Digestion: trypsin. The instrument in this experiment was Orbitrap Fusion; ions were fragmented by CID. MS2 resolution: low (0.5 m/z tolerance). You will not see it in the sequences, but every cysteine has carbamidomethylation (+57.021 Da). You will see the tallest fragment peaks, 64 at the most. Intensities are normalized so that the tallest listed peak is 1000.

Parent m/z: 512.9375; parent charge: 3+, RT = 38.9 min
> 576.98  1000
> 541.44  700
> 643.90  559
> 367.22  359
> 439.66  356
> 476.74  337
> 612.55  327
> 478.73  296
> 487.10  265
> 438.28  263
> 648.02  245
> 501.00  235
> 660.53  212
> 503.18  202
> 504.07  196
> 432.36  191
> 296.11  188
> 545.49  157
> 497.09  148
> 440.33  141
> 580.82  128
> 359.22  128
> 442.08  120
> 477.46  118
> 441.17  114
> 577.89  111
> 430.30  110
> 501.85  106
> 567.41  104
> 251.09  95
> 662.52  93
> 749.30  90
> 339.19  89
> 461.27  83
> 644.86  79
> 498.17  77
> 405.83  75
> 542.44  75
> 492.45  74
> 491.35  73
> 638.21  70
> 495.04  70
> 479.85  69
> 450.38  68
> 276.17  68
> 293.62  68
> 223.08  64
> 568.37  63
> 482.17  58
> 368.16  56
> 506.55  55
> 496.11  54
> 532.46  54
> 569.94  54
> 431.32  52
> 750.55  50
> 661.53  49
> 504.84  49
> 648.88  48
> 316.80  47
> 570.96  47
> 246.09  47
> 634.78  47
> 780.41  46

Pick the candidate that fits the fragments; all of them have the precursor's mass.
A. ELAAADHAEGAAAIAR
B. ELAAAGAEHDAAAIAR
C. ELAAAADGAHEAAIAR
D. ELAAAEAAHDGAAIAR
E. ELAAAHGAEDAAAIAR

Answer: D

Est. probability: 99%
Peak identities: y2 246.09 | b3-H2O 296.11 | y3 359.22 | b4-H2O 367.22 | b4-H2O M+1 368.16 | y8++ 405.83 | y4 430.30 | b5-H2O 438.28 | y10++ 476.74 | y11++ 541.44 | b12-H2O++ 545.49 | y12++ 576.98 | b13-H2O++ 580.82 | y13++ 612.55 | y14++ 648.02